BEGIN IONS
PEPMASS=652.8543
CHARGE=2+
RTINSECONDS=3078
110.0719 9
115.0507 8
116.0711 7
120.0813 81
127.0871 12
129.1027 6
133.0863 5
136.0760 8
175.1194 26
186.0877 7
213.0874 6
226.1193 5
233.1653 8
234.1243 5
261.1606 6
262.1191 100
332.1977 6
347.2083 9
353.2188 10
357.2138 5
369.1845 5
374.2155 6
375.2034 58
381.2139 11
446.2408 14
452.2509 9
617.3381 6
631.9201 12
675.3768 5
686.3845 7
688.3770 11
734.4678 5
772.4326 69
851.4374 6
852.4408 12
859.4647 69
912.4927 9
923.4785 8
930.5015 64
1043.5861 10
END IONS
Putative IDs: {"[+43.0058]-AFLASPSTLAQR": "85%"}
PTMs: carbamylation on the N-terminus; Theoretical neutral mass: 1303.6884 Da; Precursor error: +4.3 ppm; Explained intensity: 76%; Bond coverage: 8 of 11; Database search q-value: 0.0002; From protein: RNA polymerase subunit sigma-24 (NITINOP_1532, A0A0S4KVU3); Residues whose order the peaks leave open: S7-L9, A10-Q11
Peak annotations: [(115.0507, "b1"), (120.0813, "F immonium"), (175.1194, "y1"), (233.1653, "int(FL-CO)"), (234.1243, "a2"), (261.1606, "int(FL)"), (262.1191, "b2"), (332.1977, "int(FLA)"), (347.2083, "a3"), (374.2155, "y3"), (375.2034, "b3"), (446.2408, "b4"), (675.3768, "y6"), (772.4326, "y7"), (859.4647, "y8"), (912.4927, "y9-H2O"), (930.5015, "y9"), (1043.5861, "y10")]

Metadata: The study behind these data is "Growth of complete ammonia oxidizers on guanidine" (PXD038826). The sample was obtained from Candidatus Nitrospira inopinata. The peptides come from proteins digested with trypsin. Instrument and fragmentation method: Q Exactive HF, HCD.